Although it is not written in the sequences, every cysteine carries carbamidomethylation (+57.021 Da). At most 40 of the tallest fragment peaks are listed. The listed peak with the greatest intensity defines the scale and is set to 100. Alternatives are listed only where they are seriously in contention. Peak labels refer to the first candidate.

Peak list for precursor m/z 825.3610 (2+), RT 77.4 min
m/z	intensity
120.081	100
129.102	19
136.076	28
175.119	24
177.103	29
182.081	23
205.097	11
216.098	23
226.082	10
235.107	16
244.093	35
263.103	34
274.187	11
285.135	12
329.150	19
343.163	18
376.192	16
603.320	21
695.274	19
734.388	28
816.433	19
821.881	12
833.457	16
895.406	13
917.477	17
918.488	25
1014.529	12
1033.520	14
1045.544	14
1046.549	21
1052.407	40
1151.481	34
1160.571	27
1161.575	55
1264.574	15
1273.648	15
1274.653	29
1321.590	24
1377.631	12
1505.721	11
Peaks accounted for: [(120.081, "imm. F"), (136.076, "imm. Y"), (182.081, "y1"), (329.150, "y2"), (695.274, "b6"), (1052.407, "b10"), (1151.481, "b11"), (1264.574, "b12"), (1321.590, "b13")]
Possible identities:
* HYSSGYGQGDVLGFY | 0.80

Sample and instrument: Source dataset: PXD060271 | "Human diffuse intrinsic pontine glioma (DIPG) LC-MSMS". Sample from Homo sapiens. Recorded for this sample: material: cells; extract: anti-Flag immunoprecipitation. The proteins were cleaved with trypsin. Fragmentation was carried out by HCD, with Q Exactive HF as the instrument.